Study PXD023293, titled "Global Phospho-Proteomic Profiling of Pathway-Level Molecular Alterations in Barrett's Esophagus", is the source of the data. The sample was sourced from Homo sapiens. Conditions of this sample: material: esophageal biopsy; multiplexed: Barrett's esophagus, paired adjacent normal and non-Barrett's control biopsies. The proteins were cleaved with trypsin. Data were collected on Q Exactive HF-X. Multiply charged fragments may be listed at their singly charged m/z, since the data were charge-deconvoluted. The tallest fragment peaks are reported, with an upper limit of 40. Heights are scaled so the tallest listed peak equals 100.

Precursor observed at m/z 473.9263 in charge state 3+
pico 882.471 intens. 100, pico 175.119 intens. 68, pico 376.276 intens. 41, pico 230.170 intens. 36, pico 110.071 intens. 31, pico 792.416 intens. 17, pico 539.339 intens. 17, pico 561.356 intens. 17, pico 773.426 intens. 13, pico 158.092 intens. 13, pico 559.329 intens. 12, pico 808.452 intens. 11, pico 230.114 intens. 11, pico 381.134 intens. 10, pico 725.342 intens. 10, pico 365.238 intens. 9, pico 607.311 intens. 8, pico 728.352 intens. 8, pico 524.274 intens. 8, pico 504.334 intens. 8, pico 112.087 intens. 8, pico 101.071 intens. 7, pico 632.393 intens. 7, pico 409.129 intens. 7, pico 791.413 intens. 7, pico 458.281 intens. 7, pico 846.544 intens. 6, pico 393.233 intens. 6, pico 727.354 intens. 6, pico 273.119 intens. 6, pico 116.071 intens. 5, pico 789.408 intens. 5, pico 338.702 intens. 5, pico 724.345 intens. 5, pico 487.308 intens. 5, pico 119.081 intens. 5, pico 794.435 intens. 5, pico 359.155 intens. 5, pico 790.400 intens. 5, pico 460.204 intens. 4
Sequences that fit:
1. TQETLSQAGQK(+229.16) - confident
Modifications: a TMT 6/10/11-plex tag on K11 | Formula: C56[13C]4H103N16[15N]O22 | Monoisotopic mass: 1418.7568 Da | Precursor error: +0.2 ppm | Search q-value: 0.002 | Taxon: Homo sapiens | Neutral mass: 1418.757 Da | Residues whose order the peaks leave open: T1-Q2, L5-Q7
Interpreted peaks: 376.276 y1, 230.170 tag ion, 561.356 y3, 230.114 b2, 504.334 y2, 101.071 immonium Q, 632.393 y4, 487.308 y2-17, 359.155 b3, 460.204 b4